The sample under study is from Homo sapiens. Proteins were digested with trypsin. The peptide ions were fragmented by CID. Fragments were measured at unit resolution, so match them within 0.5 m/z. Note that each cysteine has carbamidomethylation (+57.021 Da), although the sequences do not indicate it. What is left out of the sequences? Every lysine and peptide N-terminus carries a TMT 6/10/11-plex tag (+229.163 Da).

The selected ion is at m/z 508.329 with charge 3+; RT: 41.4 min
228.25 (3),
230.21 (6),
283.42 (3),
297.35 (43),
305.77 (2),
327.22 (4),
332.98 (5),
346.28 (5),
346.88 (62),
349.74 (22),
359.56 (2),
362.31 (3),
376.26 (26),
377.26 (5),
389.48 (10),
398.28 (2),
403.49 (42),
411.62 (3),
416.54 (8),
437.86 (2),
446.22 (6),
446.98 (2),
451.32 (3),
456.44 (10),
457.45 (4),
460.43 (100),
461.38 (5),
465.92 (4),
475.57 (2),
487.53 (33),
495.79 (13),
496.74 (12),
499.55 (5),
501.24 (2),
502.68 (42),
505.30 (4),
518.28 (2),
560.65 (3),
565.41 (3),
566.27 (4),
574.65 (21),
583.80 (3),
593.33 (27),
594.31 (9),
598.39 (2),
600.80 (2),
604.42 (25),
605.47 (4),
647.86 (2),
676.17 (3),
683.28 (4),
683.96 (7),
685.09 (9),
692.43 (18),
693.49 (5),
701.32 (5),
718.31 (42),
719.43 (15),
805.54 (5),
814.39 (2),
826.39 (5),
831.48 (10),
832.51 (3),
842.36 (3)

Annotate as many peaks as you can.
297.35 b3 2+; 346.88 b4 2+; 376.26 y1; 377.26 y1 13C; 403.49 b5 2+; 416.54 y5 2+; 456.44 b2; 457.45 b2 13C; 460.43 b6 2+; 465.92 y6 2+; 502.68 precursor-H2O 3+; 505.30 y2; 574.65 b8 2+; 593.33 b3; 594.31 b3 13C; 604.42 y3; 605.47 y3 13C; 692.43 b4; 693.49 b4 13C; 718.31 y4; 719.43 y4 13C; 805.54 b5; 831.48 y5; 832.51 y5 13C

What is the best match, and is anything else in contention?
#1 LIHVLNVEK (0.99)

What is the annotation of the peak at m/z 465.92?
What appears at m/z 465.92 is y6 2+, namely the last 6 residues (VLNVEK), charge 2+.